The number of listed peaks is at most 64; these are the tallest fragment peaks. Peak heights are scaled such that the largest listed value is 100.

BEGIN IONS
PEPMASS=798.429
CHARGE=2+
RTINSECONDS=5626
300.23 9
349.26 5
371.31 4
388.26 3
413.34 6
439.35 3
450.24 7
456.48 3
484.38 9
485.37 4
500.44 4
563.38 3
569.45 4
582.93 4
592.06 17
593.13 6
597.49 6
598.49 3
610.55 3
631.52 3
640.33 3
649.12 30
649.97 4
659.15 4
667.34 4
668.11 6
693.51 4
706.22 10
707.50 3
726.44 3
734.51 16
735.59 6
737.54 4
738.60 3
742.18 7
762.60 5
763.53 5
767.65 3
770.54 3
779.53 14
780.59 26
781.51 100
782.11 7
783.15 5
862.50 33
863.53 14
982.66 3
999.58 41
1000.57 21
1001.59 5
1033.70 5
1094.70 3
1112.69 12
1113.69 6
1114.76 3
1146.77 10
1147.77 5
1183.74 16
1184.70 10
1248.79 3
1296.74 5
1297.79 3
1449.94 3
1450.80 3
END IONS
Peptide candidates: {"LWIALHGNQITSDK": 0.99}
Modifications: none; Formula: C72H114N20O21; Intensity explained: 52%; Cleavages seen: 9 of 13; Protein match: Fibromodulin (FMOD, Q06828); Taxon: Homo sapiens; Residues whose order the peaks leave open: L1-W2, G7-Q9, S12-D13
Ion assignments:
300.23	b2
349.26	y3
413.34	b3
450.24	y4
456.48	a4
484.38	b4
485.37	b4 iso1
500.44	y9²⁺
563.38	y5
569.45	a5
597.49	b5
598.49	b5 iso1
649.12	y12²⁺
734.51	b6
735.59	b6 iso1
862.50	y8
863.53	y8 iso1
999.58	y9
1000.57	y9 iso1
1033.70	b9
1094.70	y10-H2O
1112.69	y10
1113.69	y10 iso1
1146.77	b10
1147.77	b10 iso1
1183.74	y11
1184.70	y11 iso1
1296.74	y12
1297.79	y12 iso1
1449.94	b13
1450.80	b13 iso1

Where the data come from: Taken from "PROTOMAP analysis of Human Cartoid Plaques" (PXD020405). Species: Homo sapiens. Experimental condition: material: carotid atherosclerotic plaque tissue; clinical group: carotid atherosclerosis; method: SDS-PAGE in-gel tryptic digest, label-free LC-MS/MS; fraction: gel band 9. Digested with trypsin. Fragmented using CID. Fragment masses are of low resolution, good to about 0.5 m/z.